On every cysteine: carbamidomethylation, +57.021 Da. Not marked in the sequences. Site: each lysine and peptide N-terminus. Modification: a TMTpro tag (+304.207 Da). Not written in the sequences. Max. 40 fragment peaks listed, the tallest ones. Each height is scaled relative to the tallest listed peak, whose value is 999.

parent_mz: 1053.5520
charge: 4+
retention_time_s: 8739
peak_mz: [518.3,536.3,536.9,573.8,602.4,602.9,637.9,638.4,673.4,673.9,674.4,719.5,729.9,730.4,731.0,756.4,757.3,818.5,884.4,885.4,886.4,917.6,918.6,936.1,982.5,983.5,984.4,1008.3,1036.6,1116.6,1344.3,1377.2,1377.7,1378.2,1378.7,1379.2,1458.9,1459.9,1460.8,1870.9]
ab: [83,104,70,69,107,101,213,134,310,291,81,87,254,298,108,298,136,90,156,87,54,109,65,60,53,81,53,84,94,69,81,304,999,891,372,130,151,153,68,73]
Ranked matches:
  VSVEVVTAGGAALPPPLLPPGDSEIEEGEIVQPEEEPR [tentative]
Measured neutral mass: 4210.179 Da
Assignments: 673.4 b12++, 1377.2 y25++, 756.4 y6, 729.9 b13++, 637.9 b11++, 884.4 y7, 1459.9 b13 13C, 1458.9 b13, 757.3 y6 13C, 917.6 b6, 602.4 b10++, 818.5 b5, 885.4 y7 13C, 719.5 b4, 983.5 y8, 573.8 b9++, 918.6 b6 13C, 984.4 y8 13C

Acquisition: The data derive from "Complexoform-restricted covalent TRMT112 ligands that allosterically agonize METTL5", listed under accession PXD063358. Organism(s): Homo sapiens. Proteolysis was carried out with trypsin. Peptide fragmentation: CID. Expect fragment mass errors of up to 0.5 m/z.